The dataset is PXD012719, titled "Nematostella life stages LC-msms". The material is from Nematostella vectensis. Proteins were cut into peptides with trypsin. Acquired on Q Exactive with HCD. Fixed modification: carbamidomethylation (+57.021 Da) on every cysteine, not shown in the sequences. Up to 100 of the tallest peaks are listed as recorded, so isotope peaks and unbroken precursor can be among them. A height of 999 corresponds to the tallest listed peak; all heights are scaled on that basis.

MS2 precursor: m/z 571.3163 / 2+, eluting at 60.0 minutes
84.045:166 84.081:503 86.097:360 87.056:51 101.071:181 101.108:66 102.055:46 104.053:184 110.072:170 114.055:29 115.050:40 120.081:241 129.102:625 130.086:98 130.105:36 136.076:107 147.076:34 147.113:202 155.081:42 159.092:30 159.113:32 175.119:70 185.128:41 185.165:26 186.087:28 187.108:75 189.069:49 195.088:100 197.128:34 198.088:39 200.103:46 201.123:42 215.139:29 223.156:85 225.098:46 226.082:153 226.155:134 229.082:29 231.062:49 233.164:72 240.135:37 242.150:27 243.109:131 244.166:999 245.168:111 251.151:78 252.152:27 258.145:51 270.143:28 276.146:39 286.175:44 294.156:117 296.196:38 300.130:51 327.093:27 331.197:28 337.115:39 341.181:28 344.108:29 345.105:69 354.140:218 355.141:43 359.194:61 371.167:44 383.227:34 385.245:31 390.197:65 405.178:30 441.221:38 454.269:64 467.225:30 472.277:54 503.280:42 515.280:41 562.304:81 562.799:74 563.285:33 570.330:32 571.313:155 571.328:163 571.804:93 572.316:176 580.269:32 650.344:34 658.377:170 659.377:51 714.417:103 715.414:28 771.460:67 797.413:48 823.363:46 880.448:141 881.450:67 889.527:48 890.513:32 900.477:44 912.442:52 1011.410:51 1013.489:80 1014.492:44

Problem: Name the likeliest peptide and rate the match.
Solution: QNQLSVIDPK
How sure: 0.99
Alternatives: none in contention

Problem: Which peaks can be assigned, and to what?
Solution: 244.166 -> y2, 129.102 -> y1-H2O, 84.081 -> imm(K-NH3), 86.097 -> imm(L/I), 354.140 -> b3-NH3, 147.113 -> y1, 101.071 -> a1, 658.377 -> y6, 84.045 -> imm(Q-NH3), 571.313 -> prec++, 226.082 -> b2-NH3, 880.448 -> b8-H2O, 226.155 -> y2-H2O, 243.109 -> b2, 245.168 -> y2 M+1, 130.086 -> y1-NH3, 562.304 -> prec-H2O++, 562.799 -> prec-NH3++, 771.460 -> y7, 881.450 -> b8-H2O M+1, 101.108 -> imm(K), 454.269 -> y4-H2O, 359.194 -> y3, 472.277 -> y4, 659.377 -> y6 M+1, 87.056 -> imm(N), 225.098 -> b2-H2O, 286.175 -> y5++, 371.167 -> b3, 355.141 -> b3-NH3 M+1, 130.105 -> y1-H2O M+1, 467.225 -> b4-NH3, 341.181 -> y3-H2O